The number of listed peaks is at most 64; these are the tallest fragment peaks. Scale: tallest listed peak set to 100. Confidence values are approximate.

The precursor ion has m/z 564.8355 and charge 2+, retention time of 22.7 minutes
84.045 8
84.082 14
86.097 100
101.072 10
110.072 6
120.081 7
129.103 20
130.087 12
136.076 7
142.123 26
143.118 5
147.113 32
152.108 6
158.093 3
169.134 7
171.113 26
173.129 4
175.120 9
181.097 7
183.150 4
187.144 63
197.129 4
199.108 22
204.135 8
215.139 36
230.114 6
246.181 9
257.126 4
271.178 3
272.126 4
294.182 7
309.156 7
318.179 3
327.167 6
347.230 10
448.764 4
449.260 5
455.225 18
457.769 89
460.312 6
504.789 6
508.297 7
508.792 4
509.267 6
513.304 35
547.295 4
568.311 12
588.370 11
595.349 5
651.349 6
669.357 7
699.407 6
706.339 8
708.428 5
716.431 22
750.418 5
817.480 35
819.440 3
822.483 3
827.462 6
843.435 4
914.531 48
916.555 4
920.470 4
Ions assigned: 147.113 [y1 +K], 246.181 [y2 +V], 347.230 [y3 +T], 460.312 [y4 +I], 588.370 [y5 +Q], 716.431 [y6 +Q], 817.480 [y7 +T], 914.531 [y8 +P], 457.769 [y8++], 508.297 [y9++ +T], 215.139 [b2 +IT], 669.357 [b6], 129.103 [y1-H2O], 130.087 [y1-NH3], 699.407 [y6-NH3], 448.764 [y8-H2O++], 449.260 [y8-NH3++], 197.129 [b2-H2O], 294.182 [b3-H2O], 651.349 [b6-H2O], 187.144 [a2], 171.113 [int(TP-CO)], 181.097 [int(TP-H2O)], 199.108 [int(TP)], 230.114 [int(TQ)], 257.126 [int(QQ)], 309.156 [int(PTQ-H2O)], 327.167 [int(PTQ)], 455.225 [int(PTQQ)], 568.311 [int(PTQQI)], 84.045 [imm Q-NH3], 84.082 [imm K-NH3], 86.097 [imm L/I], 101.072 [imm Q]
Ranked matches:
1. ITPTQQITVK (prob. 0.99)
Calculated monoisotopic mass: 1127.6550 Da
Precursor error: +1.3 ppm
Bond coverage: 9 of 9

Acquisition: Digestion of the proteins employed trypsin. The spectra were recorded with HCD fragmentation.